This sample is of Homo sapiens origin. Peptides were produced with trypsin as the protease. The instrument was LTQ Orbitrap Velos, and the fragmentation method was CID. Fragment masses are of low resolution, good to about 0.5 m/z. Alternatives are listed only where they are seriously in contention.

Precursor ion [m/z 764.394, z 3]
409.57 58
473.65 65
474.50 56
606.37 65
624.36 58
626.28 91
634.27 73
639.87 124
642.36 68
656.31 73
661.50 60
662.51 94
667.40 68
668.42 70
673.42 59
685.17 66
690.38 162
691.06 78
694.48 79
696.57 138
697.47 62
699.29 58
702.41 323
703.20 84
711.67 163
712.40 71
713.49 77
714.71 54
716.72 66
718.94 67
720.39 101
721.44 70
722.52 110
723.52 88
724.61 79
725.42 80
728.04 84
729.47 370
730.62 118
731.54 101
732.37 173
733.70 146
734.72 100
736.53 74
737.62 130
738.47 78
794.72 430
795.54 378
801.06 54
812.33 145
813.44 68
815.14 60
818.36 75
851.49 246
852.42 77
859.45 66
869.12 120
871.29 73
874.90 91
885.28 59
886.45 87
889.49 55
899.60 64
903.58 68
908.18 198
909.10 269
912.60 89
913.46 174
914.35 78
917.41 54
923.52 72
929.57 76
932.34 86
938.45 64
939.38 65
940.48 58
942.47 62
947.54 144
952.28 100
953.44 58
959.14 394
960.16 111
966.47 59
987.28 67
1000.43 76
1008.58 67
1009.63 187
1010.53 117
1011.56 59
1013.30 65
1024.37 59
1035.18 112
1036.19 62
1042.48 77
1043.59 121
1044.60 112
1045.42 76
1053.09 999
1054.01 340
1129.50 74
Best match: SVSTTNIAGHFNDESPLGLR(+10)R(+10)
Conf.: confident
Modified residues: a heavy SILAC label on R20 and a heavy SILAC label on R21
Elemental formula: C84[13C]12H155N23[15N]8O33
Theoretical neutral mass: 2290.1569 Da
Backbone bonds with an ion: 8 of 20
Species: Homo sapiens
Precursor neutral mass: 2290.160 Da
What each peak is:
639.87: y17^3+
662.51: y11^2+
702.41: y19^3+
737.62: b14^2+
794.72: y14^2+
851.49: y15^2+
947.54: y8
959.14: y17^2+
1009.63: y18^2+
1053.09: y19^2+